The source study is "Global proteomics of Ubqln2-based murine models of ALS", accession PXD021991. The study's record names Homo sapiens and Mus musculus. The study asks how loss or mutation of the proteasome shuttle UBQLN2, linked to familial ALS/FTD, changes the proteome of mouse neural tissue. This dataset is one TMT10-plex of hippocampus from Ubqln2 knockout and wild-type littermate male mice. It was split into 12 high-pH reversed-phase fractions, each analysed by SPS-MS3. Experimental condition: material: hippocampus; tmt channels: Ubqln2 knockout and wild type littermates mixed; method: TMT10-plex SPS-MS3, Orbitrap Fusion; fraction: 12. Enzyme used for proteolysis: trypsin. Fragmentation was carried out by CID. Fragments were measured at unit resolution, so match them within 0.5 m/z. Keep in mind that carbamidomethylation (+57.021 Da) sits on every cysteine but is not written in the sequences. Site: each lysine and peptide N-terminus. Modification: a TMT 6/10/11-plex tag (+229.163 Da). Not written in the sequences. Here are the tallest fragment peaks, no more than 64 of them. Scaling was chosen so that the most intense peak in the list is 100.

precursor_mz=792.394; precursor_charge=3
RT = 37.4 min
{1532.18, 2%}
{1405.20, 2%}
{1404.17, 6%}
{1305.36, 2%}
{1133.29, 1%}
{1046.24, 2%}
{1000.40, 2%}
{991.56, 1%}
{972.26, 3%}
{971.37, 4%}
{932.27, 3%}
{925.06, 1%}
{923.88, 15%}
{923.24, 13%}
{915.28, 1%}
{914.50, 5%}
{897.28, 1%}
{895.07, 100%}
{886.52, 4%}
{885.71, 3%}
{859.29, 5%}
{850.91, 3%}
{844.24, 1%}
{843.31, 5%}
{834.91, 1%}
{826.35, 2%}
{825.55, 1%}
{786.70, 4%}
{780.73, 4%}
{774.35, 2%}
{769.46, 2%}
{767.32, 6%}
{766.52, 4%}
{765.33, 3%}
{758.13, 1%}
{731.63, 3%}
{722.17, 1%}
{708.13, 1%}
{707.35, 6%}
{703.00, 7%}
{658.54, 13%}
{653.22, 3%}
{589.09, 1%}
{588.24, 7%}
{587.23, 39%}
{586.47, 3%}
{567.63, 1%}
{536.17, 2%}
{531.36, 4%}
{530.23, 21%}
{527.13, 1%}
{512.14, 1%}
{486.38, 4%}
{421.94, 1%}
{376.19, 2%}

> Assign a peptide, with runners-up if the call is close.
  TM(+15.99)GGDPQNSGDVGAGQAGPGK (prob. 99%)

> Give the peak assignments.
376.19 [y1+], 486.38 [y9++], 530.23 [y3+], 531.36 [y3+ isotope], 587.23 [y4+], 588.24 [y4+ isotope], 653.22 [b11++], 658.54 [y5+], 703.00 [b12++], 707.35 [b5+], 769.46 [y6-NH3+], 843.31 [y7+], 844.24 [y7+ isotope], 859.29 [b16++], 885.71 [b17-H2O++], 895.07 [b17++], 923.88 [b18++], 932.27 [b7+], 971.37 [y9+], 972.26 [y9+ isotope], 1305.36 [b11+]

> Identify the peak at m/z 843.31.
m/z 843.31 represents y7+, namely the last 7 residues (GQAGPGK), charge 1+.

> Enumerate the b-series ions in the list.
b5, b7, b11, b12, b16, b17 and b18.

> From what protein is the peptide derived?
Capping protein inhibiting regulator of actin like (Cracdl, E9Q3M9, Mus musculus), residues 846 to 866.

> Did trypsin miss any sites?
No, none.